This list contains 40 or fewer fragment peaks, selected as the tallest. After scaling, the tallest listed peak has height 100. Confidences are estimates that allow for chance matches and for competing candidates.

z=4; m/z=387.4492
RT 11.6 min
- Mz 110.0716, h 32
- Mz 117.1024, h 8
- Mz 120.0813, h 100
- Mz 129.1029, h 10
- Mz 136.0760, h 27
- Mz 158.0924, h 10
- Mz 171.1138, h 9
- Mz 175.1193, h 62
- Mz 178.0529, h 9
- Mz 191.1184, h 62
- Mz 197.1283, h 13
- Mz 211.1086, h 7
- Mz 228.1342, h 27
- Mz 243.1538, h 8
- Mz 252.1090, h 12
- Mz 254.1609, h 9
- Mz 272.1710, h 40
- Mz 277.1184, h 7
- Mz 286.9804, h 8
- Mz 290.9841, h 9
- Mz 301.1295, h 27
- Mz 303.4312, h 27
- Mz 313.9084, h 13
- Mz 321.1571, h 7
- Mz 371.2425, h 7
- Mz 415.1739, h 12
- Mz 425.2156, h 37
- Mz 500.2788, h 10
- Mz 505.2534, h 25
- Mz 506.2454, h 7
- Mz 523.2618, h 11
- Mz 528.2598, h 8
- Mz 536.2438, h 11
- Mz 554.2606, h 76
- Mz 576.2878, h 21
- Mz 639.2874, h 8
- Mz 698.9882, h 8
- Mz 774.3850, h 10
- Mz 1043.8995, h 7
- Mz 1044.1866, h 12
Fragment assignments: y(1) +R at 175.12 | y(4) +NSF at 523.26 | b(2) +VQ at 228.13 | y(1)-17 at 158.09 | y(4)-18 at 505.25 | y(4)-17 at 506.25 | y(5)-18 at 576.29 | y(7)-18 at 774.39 | b(2)-17 at 211.11 | int(HN) at 252.11 | int(YH) at 301.13 | int(YHN) at 415.17 | int(IYHN) at 528.26 | H immonium at 110.07 | F immonium at 120.08 | Y immonium at 136.08
Rank 1: VQIYHNPTANSFR
Confidence: 0.90
Monoisotopic mass: 1545.7688 Da
Error: -0.7 ppm
Bond coverage: 3 of 12
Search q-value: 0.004
From protein: Vasodilator-stimulated phosphoprotein (VASP, P50552)
Organism: Homo sapiens
Neutral mass: 1545.768 Da

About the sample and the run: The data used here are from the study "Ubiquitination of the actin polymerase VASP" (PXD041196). The biological material was derived from Homo sapiens. Conditions of this sample: strain: HEK293; material: immunoprecipitated Myc-VASP gel band; genotype: overexpression of Myc-tagged human VASP; treatment: MG-132; dose: 10 µM; time: 1 h; extract: Myc immunoprecipitation. For digestion, trypsin was used. For these measurements the instrument was Q Exactive HF and fragmentation was done by HCD.